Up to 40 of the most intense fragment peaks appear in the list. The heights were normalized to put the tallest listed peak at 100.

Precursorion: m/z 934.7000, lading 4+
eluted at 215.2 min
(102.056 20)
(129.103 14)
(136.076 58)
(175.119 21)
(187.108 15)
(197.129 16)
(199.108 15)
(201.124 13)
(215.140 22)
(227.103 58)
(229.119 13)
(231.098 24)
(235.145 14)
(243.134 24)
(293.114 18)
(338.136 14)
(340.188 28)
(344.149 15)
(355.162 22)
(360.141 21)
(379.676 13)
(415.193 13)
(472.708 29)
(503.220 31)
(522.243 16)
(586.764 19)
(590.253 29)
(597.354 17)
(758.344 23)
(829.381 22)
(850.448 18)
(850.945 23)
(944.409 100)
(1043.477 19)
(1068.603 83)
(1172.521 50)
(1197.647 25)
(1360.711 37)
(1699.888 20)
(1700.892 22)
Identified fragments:
mz,ion
175.119,y1
597.354,y4
1068.603,y8
1197.647,y9
1360.711,y10
1699.888,y13
850.448,y13++
503.220,b5
590.253,b6
758.344,b8
379.676,b8++
829.381,b9
415.193,b9++
944.409,b10
472.708,b10++
1043.477,b11
522.243,b11++
1172.521,b12
586.764,b12++
199.108,EP-CO internal
201.124,VT internal
215.140,EI-CO internal
227.103,EP internal
229.119,VE internal
231.098,TE internal
243.134,EI internal
293.114,EY internal
340.188,PEI internal
355.162,PAAD internal
360.141,TEE internal
102.056,immonium E
136.076,immonium Y
850.945,y13++ 13C
1700.892,y13 13C
Top candidate: SRGSDSPAADVEIEYVTEEPEIYEPNFIFFKR via the M+1 peak [0.90]
Elemental formula: C169H248N40O56
Explained intensity: 92%
Backbone bonds with an ion: 13 of 31
Source protein: Splicing factor 3B subunit 2 (SF3B2, Q13435)
Location: 357-388
Observed mass: 3734.771 Da (M+1 peak)

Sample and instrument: The sample was prepared from Homo sapiens. Conditions of this sample: material: peripheral blood mononuclear cells; treatment: inflammatory stimulation plus dexamethasone; extract: nuclear proteins; method: Q Exactive LC-MS/MS. Digest: trypsin. How were the ions fragmented? By HCD.